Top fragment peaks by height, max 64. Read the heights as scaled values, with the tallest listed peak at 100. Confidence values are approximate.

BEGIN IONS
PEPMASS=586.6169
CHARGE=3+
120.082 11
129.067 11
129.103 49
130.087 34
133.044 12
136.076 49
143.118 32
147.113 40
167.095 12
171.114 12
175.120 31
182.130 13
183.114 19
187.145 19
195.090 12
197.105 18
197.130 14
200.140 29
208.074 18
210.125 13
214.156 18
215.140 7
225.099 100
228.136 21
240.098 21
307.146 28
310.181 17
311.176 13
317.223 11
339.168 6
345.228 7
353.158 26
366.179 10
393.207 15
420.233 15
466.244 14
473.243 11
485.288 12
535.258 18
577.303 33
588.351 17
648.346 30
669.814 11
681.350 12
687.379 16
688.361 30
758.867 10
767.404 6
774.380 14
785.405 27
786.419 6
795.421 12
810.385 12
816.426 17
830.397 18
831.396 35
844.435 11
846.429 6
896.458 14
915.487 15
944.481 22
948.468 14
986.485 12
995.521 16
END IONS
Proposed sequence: SHQINTEYHLDLC[Carbamidomethyl]K (near certain, 99%)
Elemental formula: C75H116N22O25S; Calculated mass: 1756.8203 Da; Precursor mass error: +4.9 ppm; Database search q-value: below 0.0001; Precursor neutral mass: 1756.829 Da
Matched peaks: y1 147.11, y2 307.15, y3 420.23, y4 535.26, y5 648.35, y6 785.41, y6^2+ 393.21, y7 948.47, b2 225.10, b3 353.16, b4 466.24, b6 681.35, b7 810.39, b11^2+ 669.81, y1-H2O 129.10, y1-NH3 130.09, y6-H2O 767.40, y12-NH3^2+ 758.87, a2 197.11, int HLD 366.18, imm. C(cam) 133.04, imm. Y 136.08

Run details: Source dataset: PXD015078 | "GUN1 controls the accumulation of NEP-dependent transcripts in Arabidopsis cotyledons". organism=Arabidopsis thaliana. Soluble protein extracts from 6-day-old seedlings grown on plates with or without the plastid translation inhibitor lincomycin were analysed by DDA proteomics to find chloroplast transit peptide fragments. Wild type and gun1 mutants were compared; the runs here are wild type (Col-0) only. Recorded for this sample: strain: Col-0; genotype: wild type; material: seedlings (cotyledons); treatment: lincomycin; time: 6 days after sowing; extract: soluble protein fraction. Digestion enzyme: trypsin. The mass spectrometer was Q Exactive.